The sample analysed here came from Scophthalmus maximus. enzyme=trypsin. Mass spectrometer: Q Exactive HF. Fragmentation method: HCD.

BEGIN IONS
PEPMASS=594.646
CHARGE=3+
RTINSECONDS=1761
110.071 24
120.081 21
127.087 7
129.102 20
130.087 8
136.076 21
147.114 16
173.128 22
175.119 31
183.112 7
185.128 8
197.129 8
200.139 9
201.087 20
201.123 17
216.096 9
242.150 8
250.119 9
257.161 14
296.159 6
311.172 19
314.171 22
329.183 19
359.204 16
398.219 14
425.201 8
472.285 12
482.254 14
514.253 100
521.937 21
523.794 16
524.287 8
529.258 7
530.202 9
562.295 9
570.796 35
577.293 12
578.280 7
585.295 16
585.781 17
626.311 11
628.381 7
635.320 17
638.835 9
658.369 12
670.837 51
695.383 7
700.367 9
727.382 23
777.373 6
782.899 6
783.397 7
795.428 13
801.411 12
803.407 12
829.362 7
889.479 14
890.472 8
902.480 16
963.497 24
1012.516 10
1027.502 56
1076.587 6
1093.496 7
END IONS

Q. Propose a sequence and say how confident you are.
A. LSQLAELPETHQM(+15.99)LR - very strong

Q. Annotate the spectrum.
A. 514.253 y8^2, 1027.502 y8, 670.837 y11^2, 570.796 y9^2, 175.119 y1, 110.071 H immonium, 963.497 y8-CH4SO, 727.382 y12^2, 173.128 a2, 314.171 internal LAE, 201.087 internal AE, 329.183 b3, 311.172 b3-H2O, 635.320 y10^2, 201.123 b2, 482.254 y8-CH4SO^2, 801.411 y6, 626.311 y10-H2O^2, 638.835 y11-CH4SO^2, 700.367 y5, 185.128 internal LA, 242.150 internal QL, 183.112 b2-H2O, 783.397 y6-H2O, 695.383 y12-CH4SO^2, 1076.587 y9-CH4SO, 782.899 y13-NH3^2, 296.159 internal LAE-H2O

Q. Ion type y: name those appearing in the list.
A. y1, y5, y6, y8, y9, y10, y11 and y12.

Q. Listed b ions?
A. b2 and b3.

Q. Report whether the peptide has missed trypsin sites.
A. No site was missed.